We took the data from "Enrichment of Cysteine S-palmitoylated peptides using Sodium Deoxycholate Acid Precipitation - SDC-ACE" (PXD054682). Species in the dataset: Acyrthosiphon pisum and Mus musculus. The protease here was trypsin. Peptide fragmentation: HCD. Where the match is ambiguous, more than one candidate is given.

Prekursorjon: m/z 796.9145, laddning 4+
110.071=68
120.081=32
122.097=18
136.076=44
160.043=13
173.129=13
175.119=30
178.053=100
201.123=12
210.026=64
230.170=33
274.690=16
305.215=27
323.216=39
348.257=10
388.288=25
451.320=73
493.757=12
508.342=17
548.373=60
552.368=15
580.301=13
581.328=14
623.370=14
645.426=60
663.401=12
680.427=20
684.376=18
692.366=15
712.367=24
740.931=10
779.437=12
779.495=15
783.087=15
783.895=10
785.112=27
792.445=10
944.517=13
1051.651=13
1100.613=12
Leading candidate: [TMTpro]-KTETVC[Carbamidomethyl]TFQDGALVQHQQWDGK[TMTpro] (prob. 35%); else K[TMTpro]TETVC[Carbamidomethyl]TFQDGALVQHQQWDGK[TMTpro] (prob. 5%)
Localization is not certain.
Matched peaks (first sequence): imm(H) = 110.071; imm(F) = 120.081; tag ion = 305.215; y1 = 451.320; y2 = 508.342; y3 = 623.370; b3 = 663.401